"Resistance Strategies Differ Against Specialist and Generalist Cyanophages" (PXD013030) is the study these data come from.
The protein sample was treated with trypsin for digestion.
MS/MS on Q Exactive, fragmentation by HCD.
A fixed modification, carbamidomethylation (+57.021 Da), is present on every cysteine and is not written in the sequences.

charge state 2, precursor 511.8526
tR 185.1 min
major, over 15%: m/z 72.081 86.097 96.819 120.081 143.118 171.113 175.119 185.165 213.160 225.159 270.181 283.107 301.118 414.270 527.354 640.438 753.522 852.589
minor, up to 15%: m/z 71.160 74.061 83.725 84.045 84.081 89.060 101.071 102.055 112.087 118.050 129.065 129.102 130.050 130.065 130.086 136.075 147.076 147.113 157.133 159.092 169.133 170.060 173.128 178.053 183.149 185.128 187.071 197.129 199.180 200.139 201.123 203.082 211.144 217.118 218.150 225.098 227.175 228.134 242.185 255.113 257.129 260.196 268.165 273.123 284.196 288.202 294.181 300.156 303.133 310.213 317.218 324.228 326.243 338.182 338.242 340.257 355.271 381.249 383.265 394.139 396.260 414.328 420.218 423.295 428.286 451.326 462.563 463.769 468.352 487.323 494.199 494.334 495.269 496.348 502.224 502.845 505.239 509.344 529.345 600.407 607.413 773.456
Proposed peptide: GLVLLLPVAK, probability 99%
Chemical formula: C50H91N11O11
Bonds covered: 8 of 9
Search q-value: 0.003
Observed mass: 1021.691 Da
Peaks accounted for: 72.081: immonium V, 84.081: immonium K-NH3, 86.097: immonium L/I, 129.102: y_1-H2O, 130.086: y_1-NH3, 143.118: a_2, 147.113: y_1, 169.133: internal-PV-CO, 171.113: b_2, 183.149: internal-LP-CO, 185.165: internal-LV-CO, 197.129: internal-PV, 199.180: internal-LL-CO, 200.139: y_2-H2O, 201.123: y_2-NH3, 211.144: internal-LP, 213.160: internal-LV, 218.150: y_2, 227.175: internal-LL, 242.185: a_3, 268.165: internal-PVA, 270.181: b_3, 310.213: internal-LPV, 317.218: y_3, 324.228: internal-LLP, 326.243: internal-LVL, 340.257: internal-LLL, 355.271: a_4, 381.249: internal-LPVA, 383.265: b_4, 396.260: y_4-H2O, 414.270: y_4, 423.295: internal-LLPV, 468.352: a_5, 496.348: b_5, 502.845: parent-H2O++, 527.354: y_5, 640.438: y_6, 753.522: y_7, 852.589: y_8